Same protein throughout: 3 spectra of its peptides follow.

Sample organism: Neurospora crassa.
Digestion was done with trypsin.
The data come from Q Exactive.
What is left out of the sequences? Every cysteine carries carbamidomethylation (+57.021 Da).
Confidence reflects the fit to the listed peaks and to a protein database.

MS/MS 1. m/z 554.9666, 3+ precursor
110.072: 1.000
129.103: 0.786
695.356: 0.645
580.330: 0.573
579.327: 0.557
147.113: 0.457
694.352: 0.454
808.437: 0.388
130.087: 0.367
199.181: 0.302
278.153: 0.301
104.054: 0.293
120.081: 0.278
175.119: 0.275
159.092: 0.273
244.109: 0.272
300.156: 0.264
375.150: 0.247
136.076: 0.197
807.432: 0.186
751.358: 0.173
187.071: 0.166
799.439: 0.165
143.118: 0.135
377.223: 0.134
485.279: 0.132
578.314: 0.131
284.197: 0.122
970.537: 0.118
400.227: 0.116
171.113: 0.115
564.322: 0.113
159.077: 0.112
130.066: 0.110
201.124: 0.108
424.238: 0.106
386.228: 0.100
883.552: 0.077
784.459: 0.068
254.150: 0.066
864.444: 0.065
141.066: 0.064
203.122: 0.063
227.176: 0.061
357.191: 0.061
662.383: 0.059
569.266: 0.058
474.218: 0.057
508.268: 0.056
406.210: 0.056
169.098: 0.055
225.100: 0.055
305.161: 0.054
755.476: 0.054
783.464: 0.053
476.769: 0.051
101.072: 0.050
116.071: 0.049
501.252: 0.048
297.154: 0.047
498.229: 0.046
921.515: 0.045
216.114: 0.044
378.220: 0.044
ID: KGLLYSHIGWMVMK (99%)
Fragment ions:
147.113: y1
278.153: y2
377.223: y3
508.268: y4
694.352: y5
751.358: y6
864.444: y7
501.252: y8++
662.383: b6
799.439: b7
400.227: b7++
485.279: b9++
578.314: b10++
129.103: y1-H2O
130.087: y1-NH3
169.098: b2-NH3
476.769: b9-NH3++
284.197: int(GLL)
357.191: int(IGW)
375.150: int(GWM)
474.218: int(GWMV)
104.054: imm. M
110.072: imm. H
136.076: imm. Y
159.092: imm. W

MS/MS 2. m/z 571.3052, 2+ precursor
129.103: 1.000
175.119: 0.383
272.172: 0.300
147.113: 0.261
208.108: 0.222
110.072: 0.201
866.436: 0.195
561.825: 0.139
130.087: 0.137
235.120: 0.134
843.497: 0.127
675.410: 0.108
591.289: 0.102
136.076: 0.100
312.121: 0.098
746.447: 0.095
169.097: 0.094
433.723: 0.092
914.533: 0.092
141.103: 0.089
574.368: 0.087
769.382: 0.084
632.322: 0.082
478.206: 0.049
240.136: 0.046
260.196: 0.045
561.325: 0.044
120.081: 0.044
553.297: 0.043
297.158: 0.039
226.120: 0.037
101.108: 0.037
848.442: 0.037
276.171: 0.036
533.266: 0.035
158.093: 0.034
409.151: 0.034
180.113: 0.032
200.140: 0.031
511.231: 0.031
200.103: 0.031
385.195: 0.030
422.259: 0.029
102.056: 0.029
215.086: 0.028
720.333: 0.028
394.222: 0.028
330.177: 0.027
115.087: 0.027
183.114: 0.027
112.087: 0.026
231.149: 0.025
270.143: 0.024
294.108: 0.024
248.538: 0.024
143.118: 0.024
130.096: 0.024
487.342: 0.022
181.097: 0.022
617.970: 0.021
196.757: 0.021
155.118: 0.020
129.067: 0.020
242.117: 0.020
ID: KFPHNEIEK (98%)
Fragment ions:
147.113: y1
632.322: y5
769.382: y6
385.195: y6++
276.171: b2
866.436: b7
433.723: b7++
129.103: y1-H2O
130.087: y1-NH3
848.442: b7-H2O
101.108: a1
478.206: int(PHNE)
591.289: int(PHNEI)
720.333: int(PHNEIE)
102.056: imm. E
110.072: imm. H
120.081: imm. F

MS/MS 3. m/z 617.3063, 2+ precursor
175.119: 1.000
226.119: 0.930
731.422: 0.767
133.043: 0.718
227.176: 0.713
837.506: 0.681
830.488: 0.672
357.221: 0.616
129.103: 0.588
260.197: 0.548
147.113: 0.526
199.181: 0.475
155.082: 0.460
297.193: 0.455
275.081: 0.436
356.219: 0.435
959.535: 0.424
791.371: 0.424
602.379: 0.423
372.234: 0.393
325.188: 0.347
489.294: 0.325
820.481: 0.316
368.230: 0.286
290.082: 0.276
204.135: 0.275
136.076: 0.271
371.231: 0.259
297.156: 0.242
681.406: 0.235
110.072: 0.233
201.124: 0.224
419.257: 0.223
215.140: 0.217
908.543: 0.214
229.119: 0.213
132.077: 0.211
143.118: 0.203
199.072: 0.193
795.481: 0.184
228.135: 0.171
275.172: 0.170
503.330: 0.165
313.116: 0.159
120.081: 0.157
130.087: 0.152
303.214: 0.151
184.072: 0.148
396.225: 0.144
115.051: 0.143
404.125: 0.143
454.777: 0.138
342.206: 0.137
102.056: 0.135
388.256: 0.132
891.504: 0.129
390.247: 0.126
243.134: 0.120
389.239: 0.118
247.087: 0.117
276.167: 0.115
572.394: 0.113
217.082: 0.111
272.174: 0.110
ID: GGCEVEIWKR (99%)
Fragment ions:
175.119: y1
303.214: y2
489.294: y3
602.379: y4
731.422: y5
830.488: y6
959.535: y7
115.051: b2
275.081: b3
404.125: b4
247.087: a3
342.206: int(VEI)
102.056: imm. E
133.043: imm. C(cam)

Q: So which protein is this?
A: Acyl-CoA desaturase (NCU05259, Q7S8C6).

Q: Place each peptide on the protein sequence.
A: KGLLYSHIGWMVMK (157-170), KFPHNEIEK (316-324), GGCEVEIWKR (429-438).

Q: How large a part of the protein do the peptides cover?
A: They account for 33 of the protein's 477 residues (7%).